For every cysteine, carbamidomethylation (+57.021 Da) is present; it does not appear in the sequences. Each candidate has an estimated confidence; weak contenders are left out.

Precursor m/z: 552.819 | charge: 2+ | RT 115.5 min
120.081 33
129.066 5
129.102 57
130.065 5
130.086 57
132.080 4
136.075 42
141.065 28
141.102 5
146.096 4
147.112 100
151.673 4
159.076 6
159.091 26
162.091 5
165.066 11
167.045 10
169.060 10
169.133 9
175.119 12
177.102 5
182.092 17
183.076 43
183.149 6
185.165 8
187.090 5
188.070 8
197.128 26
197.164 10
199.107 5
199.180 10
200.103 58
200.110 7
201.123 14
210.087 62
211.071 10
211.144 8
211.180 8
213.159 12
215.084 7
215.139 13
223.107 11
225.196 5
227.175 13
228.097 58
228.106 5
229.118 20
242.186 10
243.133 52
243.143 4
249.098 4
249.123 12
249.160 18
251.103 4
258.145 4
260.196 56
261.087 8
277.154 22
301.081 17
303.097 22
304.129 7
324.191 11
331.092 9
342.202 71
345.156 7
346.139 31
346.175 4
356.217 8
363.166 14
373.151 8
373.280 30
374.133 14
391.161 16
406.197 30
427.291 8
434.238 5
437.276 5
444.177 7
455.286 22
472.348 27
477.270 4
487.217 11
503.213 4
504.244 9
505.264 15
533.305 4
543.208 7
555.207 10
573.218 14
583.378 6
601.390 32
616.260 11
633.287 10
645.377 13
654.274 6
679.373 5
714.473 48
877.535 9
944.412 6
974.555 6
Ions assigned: 147.112 y1; 342.202 int LEV; 210.087 b2-H2O; 228.097 b2; 200.103 a2; 129.102 y1-H2O; 130.086 y1-NH3; 260.196 y2; 243.133 int LE; 714.473 y6; 136.075 Y immonium; 601.390 y5; 406.197 int YLE; 373.280 y3; 141.065 b1; 472.348 y4; 277.154 int YL; 455.286 int LEVL; 229.118 int EV; 249.160 int YL-CO; 391.161 b3; 505.264 int YLEV; 374.133 b3-NH3; 363.166 a3; 201.123 int EV-CO; 227.175 int LL; 215.139 int LE-CO; 213.159 int VL; 223.107 int SY-CO; 324.191 int LEV-H2O; 487.217 b4-NH3; 616.260 b5-NH3; 211.071 b2-NH3; 242.186 y2-H2O; 199.180 int LL-CO; 633.287 b5; 504.244 b4; 877.535 y7; 373.151 b3-H2O; 185.165 int VL-CO; 583.378 y5-H2O; 251.103 int SY
Rank 1: (+26)-NSYLEVLLK [0.80]

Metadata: The sample was taken from Homo sapiens. OCI-AML5 cells treated with DMSO or 8 µM S656 for 5 h, lysed in Triton X-100 buffer, trypsin digested; Q Exactive HF with FAIMS stepping six compensation voltages, m/z 540-661 window; PEAKS X Pro and DEP analysis. Sample conditions: strain: OCI-AML5; material: cells. The proteins underwent trypsin digestion. Acquired on Q Exactive HF with HCD.